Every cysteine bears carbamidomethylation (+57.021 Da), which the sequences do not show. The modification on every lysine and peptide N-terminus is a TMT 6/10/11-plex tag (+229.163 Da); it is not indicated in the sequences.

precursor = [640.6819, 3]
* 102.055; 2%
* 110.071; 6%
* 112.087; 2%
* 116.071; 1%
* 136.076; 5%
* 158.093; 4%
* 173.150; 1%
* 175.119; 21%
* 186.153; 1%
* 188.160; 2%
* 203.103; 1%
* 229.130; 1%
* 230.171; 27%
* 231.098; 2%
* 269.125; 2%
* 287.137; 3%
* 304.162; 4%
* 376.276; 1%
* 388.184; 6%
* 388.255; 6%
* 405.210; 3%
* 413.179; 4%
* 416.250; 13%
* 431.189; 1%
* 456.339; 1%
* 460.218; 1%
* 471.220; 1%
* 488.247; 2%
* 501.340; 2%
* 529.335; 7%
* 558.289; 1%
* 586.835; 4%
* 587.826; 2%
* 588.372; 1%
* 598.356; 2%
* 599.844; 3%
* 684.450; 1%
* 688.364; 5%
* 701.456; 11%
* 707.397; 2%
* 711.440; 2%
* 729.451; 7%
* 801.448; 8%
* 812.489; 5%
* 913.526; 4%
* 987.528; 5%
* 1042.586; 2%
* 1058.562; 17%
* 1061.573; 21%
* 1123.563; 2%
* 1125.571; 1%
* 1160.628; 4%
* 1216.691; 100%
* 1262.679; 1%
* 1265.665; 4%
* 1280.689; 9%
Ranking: {"ILLDNDHYAMEK": "strong, 90%"}
Error: +0.5 ppm
Intensity explained: 14%
Protein: Lon protease homolog 2, peroxisomal (LONP2, Q86WA8)
Residues: 337-348
Species: Homo sapiens
Observed mass: 1919.024 Da
Stretches of unproven order: I1-L2, L3-D4, N5-D6, H7-Y8, A9-E11
Labelled peaks: cleaved tag 230.171 | immonium H 110.071 | immonium Y 136.076 | b6 913.526 | y4 707.397 | immonium E 102.055 | y1 376.276 | b4 684.450 | b2 456.339

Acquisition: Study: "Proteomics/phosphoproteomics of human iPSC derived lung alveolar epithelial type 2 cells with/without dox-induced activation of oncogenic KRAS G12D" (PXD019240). The sample is from Homo sapiens. Sample details: strain: iPSC line with NKX2-1 GFP and SFTPC tdTomato reporters; material: iPSC-derived alveolar epithelial type 2 cells; genotype: doxycycline-inducible KRAS G12D in AAVS1; extract: whole proteome; tmt mix: doxycycline vs vehicle. The peptides result from digestion with trypsin. Spectrometer: Q Exactive HF-X. Charge deconvolution was applied to those fragments whose charge was readable.